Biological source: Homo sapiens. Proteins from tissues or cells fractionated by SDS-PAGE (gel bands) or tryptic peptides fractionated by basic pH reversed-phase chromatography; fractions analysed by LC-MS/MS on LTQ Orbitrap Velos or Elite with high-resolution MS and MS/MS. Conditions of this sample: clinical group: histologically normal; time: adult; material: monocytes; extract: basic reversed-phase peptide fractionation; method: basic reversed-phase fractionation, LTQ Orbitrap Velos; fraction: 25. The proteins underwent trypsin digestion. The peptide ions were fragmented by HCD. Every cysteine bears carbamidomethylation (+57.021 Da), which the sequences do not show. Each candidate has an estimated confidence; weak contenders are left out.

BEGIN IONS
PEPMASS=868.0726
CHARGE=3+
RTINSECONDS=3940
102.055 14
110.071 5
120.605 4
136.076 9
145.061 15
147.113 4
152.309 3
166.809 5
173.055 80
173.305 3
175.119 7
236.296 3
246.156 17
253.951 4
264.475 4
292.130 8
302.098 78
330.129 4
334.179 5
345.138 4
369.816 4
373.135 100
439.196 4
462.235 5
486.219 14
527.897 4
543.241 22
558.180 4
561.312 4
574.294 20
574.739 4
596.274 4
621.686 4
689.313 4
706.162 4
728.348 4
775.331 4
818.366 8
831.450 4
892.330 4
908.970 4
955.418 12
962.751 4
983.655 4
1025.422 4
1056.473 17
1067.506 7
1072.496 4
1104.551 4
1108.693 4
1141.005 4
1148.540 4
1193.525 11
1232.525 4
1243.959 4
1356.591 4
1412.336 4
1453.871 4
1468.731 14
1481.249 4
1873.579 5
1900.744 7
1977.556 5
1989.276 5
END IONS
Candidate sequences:
  (carb)-EEALGLYQWIYHTHEDAQEAR - 99%
Modified residues: carbamylation on the N-terminus
Formula: C115H164N32O38
Source protein: Phosphatidylinositol 3,4,5-trisphosphate-dependent Rac exchanger 1 protein (PREX1, Q8TCU6)
Neutral mass: 2601.196 Da
Order taken from the database: L6-I10, E15-D16, A17-E19
Ion assignments:
- imm(E), 102.06
- imm(H), 110.07
- imm(Y), 136.08
- a1, 145.06
- b1, 173.06
- y1, 175.12
- y2, 246.16
- internal YQ, 292.13
- b2, 302.10
- a3, 345.14
- b3, 373.14
- internal GLYQ, 462.24
- b4, 486.22
- b5, 543.24
- y5, 574.29
- y7, 818.37
- y8, 955.42
- y9, 1056.47
- y10, 1193.53
- y11, 1356.59